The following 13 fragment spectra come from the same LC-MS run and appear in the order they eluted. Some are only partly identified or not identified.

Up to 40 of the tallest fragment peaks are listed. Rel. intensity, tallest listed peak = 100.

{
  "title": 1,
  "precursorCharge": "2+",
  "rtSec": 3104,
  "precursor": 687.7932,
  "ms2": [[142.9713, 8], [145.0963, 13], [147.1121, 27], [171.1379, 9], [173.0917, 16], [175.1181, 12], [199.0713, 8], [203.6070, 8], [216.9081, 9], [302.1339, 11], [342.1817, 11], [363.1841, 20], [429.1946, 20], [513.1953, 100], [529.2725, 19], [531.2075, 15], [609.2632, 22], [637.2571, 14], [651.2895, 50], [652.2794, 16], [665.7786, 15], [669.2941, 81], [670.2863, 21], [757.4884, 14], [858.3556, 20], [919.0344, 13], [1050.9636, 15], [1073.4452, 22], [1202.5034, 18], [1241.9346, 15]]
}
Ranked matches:
#1 TAESQAWSESEK plus a sodium ion in place of a proton (+21.982 Da), site not determined [0.90]
Ions assigned: y1 (147.11), y9 (1073.45), y3 (363.18), y7 (858.36), y10 (1202.50), b2 (173.09), y11++ (637.26), a2 (145.10), b3 (302.13)

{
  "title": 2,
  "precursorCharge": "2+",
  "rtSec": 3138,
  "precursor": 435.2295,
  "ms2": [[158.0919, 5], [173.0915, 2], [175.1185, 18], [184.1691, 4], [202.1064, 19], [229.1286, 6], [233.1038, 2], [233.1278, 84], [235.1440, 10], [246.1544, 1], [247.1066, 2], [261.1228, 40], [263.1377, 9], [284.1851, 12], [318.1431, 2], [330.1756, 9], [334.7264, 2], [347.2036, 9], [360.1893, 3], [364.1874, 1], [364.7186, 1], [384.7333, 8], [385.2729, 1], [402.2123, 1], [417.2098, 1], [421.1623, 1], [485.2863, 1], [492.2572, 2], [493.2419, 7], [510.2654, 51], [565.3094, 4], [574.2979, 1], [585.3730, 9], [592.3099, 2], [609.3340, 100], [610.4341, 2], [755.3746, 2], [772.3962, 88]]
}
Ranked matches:
#1 PYVYTAR [0.99]
Mass error: +0.2 ppm
Share of listed intensity explained: 86%
Cleavages seen: 6 of 6
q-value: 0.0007
Ions assigned: y5 (609.33), y6 (772.40), a2 (233.13), y4 (510.27), b2 (261.12), y1 (175.12), int(YV-CO) (235.14), y3-NH3 (330.18), int(YV) (263.14), y3 (347.20), y4-NH3 (493.24), y2-NH3 (229.13), y1-NH3 (158.09), b3 (360.19), y4-H2O (492.26), y6-NH3 (755.37), int(TA) (173.09), y5-NH3 (592.31), int(VYT) (364.19), y2 (246.15)

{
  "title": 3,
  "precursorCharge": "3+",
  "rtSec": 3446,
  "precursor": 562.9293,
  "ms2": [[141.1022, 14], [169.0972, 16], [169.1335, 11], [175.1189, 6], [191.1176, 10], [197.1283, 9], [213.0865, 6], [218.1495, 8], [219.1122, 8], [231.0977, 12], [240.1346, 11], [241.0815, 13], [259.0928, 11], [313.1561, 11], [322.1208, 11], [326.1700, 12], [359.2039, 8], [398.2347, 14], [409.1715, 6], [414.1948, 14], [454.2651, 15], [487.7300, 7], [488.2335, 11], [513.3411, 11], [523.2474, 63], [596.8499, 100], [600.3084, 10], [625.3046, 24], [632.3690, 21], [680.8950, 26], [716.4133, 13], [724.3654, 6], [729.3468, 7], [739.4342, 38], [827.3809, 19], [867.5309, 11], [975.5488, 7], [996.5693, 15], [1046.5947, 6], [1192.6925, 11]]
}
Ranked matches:
#1 INQMTMTHEGPVGDR picked at isotope +1 [0.60]
Ions assigned: y6 (600.31), y7 (729.35), y1 (175.12)

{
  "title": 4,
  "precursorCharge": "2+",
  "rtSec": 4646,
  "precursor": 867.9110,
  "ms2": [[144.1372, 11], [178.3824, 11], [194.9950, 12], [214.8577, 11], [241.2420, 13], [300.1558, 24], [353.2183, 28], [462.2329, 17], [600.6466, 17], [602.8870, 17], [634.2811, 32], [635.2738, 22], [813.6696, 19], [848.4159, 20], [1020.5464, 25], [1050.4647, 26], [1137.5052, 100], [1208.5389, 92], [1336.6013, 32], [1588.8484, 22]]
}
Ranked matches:
#1 ELGVQASSDTIGDTE[Carbamidomethyl]R [0.70]
Ions assigned: y10 (1137.51), y11 (1208.54), y12 (1336.60), y5 (634.28), y9 (1050.46), b3 (300.16), y7 (848.42), y3 (462.23)

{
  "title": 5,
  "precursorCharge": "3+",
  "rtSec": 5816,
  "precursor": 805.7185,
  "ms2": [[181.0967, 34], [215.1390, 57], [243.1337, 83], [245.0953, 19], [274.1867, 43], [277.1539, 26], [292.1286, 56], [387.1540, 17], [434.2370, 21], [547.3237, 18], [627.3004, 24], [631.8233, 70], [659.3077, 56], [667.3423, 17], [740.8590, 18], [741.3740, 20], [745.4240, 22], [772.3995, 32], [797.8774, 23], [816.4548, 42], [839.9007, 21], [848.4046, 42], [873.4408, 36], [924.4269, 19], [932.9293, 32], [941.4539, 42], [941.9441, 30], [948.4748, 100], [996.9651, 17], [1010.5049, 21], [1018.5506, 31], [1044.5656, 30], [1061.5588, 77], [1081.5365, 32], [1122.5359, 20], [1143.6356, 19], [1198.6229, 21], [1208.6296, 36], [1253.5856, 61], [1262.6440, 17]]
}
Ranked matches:
#1 LEYQWTNNIGDAHTIGTRPDN [0.99]
Mass error: +3.5 ppm
Share of listed intensity explained: 47%
Cleavages seen: 11 of 20
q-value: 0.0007
Ions assigned: b2 (243.13), y12 (1253.59), a2 (215.14), y6 (659.31), int(YQ) (292.13), y17++ (941.45), y16++ (848.40), y8 (873.44), y10 (1081.54), y17-NH3++ (932.93), y7 (772.40), y12++ (627.30), y15++ (797.88), y16-NH3++ (839.90), y9 (1010.50), y14++ (740.86), y18-NH3++ (996.97)

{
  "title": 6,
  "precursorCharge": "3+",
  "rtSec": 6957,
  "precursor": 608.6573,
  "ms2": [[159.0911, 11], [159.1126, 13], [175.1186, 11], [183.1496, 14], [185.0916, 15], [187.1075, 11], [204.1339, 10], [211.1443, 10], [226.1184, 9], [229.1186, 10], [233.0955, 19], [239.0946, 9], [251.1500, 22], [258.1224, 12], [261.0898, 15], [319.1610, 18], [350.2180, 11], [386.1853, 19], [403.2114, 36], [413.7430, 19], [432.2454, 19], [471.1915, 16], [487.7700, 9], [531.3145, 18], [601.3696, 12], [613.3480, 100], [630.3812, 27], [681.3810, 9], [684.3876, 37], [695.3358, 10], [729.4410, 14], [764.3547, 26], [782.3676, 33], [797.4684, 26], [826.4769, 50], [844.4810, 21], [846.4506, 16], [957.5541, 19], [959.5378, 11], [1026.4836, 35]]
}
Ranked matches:
#1 IHVETDSPFLAPIPMR picked at isotope +1 [0.99]
Share of listed intensity explained: 52%
Cleavages seen: 9 of 15
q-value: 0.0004
Ions assigned: y5 (613.35), y6 (684.39), y3 (403.21), b9 (1026.48), b7 (782.37), y7 (797.47), b7-H2O (764.35), b2 (251.15), y3-NH3 (386.19), int(SP) (185.09), int(PI-CO) (183.15), y1 (175.12), b3 (350.22), b6 (695.34), int(VE) (229.12), int(PI) (211.14)

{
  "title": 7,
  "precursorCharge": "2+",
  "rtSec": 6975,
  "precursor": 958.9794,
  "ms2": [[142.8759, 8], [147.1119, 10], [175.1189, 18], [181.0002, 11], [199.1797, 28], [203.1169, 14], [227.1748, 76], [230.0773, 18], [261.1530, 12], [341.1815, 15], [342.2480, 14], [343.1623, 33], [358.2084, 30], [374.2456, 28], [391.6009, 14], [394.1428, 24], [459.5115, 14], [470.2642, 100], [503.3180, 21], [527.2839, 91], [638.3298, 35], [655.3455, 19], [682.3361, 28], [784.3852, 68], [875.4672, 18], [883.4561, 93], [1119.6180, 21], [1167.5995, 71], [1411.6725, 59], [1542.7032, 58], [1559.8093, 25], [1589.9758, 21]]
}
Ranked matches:
#1 ILFMDEGQVVEQGPPEK picked at isotope +1 [0.99]
Share of listed intensity explained: 66%
Cleavages seen: 10 of 16
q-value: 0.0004
Ions assigned: y4 (470.26), y8 (883.46), y5 (527.28), b2 (227.17), y11 (1167.60), y7 (784.39), y13 (1411.67), y14 (1542.70), b3 (374.25), a2 (199.18), int(FMD) (394.14), y6 (655.35), y1 (147.11)

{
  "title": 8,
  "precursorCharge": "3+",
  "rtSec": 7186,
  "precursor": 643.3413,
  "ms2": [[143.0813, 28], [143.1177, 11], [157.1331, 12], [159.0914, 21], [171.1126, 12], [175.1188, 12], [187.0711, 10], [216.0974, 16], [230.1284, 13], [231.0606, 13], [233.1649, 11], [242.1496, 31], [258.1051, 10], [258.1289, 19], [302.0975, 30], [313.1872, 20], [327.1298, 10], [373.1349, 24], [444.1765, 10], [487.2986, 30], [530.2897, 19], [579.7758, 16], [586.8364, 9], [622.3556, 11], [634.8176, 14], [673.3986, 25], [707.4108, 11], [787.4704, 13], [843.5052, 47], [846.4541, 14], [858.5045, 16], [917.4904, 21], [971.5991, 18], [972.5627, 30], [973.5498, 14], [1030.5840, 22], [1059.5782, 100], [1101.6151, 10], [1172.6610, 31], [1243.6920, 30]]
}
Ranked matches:
#1 AADDAAGLAISEGLK[Carboxymethyl]AQIR [0.75]
Ions assigned: y9 (1059.58), y7 (843.51), y10 (1172.66), int(QI) (242.15), int(ADD) (302.10), y11 (1243.69), y4 (487.30), b2 (143.08), y5 (673.40), b4 (373.13), int(AQI) (313.19), y9++ (530.29), int(DD) (231.06), y1 (175.12), int(GL) (171.11), int(GL-CO) (143.12), y11++ (622.36), y13++ (707.41), b5 (444.18), b3 (258.11), int(AD) (187.07), y10++ (586.84)

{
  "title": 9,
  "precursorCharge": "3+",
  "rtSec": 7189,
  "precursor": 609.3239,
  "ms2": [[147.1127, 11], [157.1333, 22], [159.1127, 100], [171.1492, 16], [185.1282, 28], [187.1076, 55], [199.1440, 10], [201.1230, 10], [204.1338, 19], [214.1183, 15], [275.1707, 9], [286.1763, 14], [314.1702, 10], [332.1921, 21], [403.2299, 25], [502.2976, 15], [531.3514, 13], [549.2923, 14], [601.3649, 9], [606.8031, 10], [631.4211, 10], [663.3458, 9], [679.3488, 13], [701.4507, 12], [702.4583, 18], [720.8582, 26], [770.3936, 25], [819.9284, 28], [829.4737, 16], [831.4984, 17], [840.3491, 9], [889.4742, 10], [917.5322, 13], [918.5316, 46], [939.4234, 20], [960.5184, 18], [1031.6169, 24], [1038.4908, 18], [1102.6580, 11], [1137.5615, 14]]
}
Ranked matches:
#1 SVVVDIDHMEVVVAGAGK picked at isotope +1 [0.99]
Share of listed intensity explained: 59%
Cleavages seen: 15 of 17
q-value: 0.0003
Ions assigned: a2 (159.11), b2 (187.11), y16++ (819.93), y14++ (720.86), y15++ (770.39), y5 (403.23), y4 (332.19), y2 (204.13), y10 (960.52), int(VV-CO) (171.15), y9 (829.47), y6 (502.30), b3 (286.18), y11++ (549.29), y1 (147.11), int(VVD) (314.17), int(VV) (199.14), y12++ (606.80), y13++ (663.35), y3 (275.17), y7 (601.36)

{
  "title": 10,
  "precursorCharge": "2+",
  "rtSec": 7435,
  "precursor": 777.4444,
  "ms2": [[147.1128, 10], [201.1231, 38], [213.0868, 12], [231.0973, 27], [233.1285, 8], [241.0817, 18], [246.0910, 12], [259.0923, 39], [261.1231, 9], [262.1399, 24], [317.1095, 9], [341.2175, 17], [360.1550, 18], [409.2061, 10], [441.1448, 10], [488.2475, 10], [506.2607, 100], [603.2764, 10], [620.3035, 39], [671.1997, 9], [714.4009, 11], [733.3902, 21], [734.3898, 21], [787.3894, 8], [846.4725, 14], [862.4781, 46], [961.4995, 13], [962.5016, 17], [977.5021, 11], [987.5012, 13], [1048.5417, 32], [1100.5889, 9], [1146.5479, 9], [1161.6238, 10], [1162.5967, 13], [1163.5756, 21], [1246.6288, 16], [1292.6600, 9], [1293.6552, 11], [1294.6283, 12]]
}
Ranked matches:
#1 ILNIISADPVELEK [0.75]
Ions assigned: b3 (341.22), y9 (987.50), y6 (714.40), y1 (147.11), y10 (1100.59)

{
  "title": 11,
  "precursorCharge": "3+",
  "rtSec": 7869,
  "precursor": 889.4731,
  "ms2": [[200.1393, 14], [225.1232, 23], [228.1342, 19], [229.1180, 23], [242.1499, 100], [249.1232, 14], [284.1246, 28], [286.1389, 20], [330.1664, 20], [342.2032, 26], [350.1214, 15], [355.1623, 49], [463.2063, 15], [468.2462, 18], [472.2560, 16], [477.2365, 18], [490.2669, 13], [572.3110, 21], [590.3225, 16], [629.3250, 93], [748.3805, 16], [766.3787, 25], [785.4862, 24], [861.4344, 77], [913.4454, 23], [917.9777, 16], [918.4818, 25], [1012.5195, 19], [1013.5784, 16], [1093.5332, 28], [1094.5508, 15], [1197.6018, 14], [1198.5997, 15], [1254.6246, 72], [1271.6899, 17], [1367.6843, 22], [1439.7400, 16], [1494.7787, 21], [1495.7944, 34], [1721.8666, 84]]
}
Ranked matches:
#1 IQFTIDLLPADAIGGQVFHPQEQK picked at isotope +1 [0.90]
Share of listed intensity explained: 76%
Cleavages seen: 10 of 23
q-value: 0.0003
Ions assigned: b2 (242.15), y5 (629.33), y16 (1721.87), y16++ (861.43), y11 (1254.62), int(PQE) (355.16), int(PAD) (284.12), int(IDL) (342.20), y17++ isotope (918.48), y6 (766.38), b2-NH3 (225.12), y7 (913.45), int(ID) (229.12), int(TID) (330.17), int(QV) (228.13), y8 (1012.52), int(FTID) (477.24), int(PADAI) (468.25), y6-H2O (748.38), b4-H2O (472.26), y17++ (917.98), y10 isotope (1198.60), y10 (1197.60), int(QV-CO) (200.14), int(FT) (249.12), b4 (490.27)

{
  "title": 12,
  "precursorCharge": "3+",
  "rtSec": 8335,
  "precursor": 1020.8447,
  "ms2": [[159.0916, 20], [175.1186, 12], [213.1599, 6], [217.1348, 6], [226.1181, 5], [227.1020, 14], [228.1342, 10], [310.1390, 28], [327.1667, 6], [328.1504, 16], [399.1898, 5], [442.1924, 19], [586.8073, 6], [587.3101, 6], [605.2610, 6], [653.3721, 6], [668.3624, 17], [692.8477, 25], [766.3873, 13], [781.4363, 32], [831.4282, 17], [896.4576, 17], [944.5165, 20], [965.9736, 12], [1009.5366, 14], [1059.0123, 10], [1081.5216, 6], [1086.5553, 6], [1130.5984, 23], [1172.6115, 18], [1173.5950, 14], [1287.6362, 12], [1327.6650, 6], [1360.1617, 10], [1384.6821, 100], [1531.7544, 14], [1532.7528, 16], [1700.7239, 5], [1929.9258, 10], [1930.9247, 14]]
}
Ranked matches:
#1 YPQTDILIWPETAFPDYLDQHLLDR picked at isotope +1 [0.99]
Share of listed intensity explained: 86%
Cleavages seen: 13 of 24
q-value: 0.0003
Ions assigned: y11 (1384.68), y6 (781.44), int(PET-H2O) (310.14), y11++ (692.85), b9 (1130.60), W immonium (159.09), b8 (944.52), int(PQTD) (442.19), y9 (1172.61), int(PQTDIL) (668.36), b7 (831.43), y7 (896.46), int(PET) (328.15), y12 isotope (1532.75), y8 (1009.54), y16 isotope (1930.92), int(PE) (227.10), y12 (1531.75), y12++ (766.39), y1 (175.12), y10 (1287.64), y16 (1929.93), b5 (605.26), y9++ isotope (587.31), y9++ (586.81), int(PQT) (327.17), y5 (653.37), y22-NH3++ (1327.67), int(PQ) (226.12), int(PETA) (399.19)

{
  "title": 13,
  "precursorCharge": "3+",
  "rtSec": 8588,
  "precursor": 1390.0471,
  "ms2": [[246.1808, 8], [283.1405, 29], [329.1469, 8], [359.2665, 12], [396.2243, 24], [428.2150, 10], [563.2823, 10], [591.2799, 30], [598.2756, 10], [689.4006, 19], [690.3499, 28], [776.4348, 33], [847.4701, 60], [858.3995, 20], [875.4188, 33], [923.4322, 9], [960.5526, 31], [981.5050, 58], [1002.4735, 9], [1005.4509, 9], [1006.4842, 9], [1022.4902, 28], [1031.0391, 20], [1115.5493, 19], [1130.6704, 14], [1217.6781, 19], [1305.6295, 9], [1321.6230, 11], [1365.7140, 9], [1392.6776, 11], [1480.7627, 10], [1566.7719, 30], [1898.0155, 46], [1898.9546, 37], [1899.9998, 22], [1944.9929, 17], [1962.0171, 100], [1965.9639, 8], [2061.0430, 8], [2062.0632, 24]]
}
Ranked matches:
#1 VAEQYVNAFGELAATNNSIIVPANLSDM[Oxidation]SGLIASAMQIVK picked at isotope +2 [0.85]
Share of listed intensity explained: 83%
Cleavages seen: 18 of 39
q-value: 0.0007
Ions assigned: y19 (1962.02), y8 (847.47), y19++ (981.51), y19-CH4SO (1898.02), b8 (875.42), y7 (776.43), y9 (960.55), y15 (1566.77), b5 (591.28), int(PAN) (283.14), b9 (1022.49), b6 (690.35), int(PANL) (396.22), y20 isotope (2062.06), b8-NH3 (858.40), y20++ (1031.04), y12 (1217.68), y6 (689.40), y19-NH3 (1944.99), y11 (1130.67), y3 (359.27), b12 (1321.62), b13 (1392.68), b4 (428.22), a5 (563.28), b9-NH3 (1005.45), int(AEQ) (329.15), y20 (2061.04), y2 (246.18)

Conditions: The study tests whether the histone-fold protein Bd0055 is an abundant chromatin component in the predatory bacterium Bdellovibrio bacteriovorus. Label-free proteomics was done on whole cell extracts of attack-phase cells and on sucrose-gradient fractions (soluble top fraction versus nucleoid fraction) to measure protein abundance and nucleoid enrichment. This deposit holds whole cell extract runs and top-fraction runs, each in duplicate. Recorded for this sample: organism: Bdellovibrio bacteriovorus; material: cells; extract: whole cell extract; method: Q Exactive, HCD, 120 min gradient. The proteins had been digested by trypsin. The fragments were produced by HCD.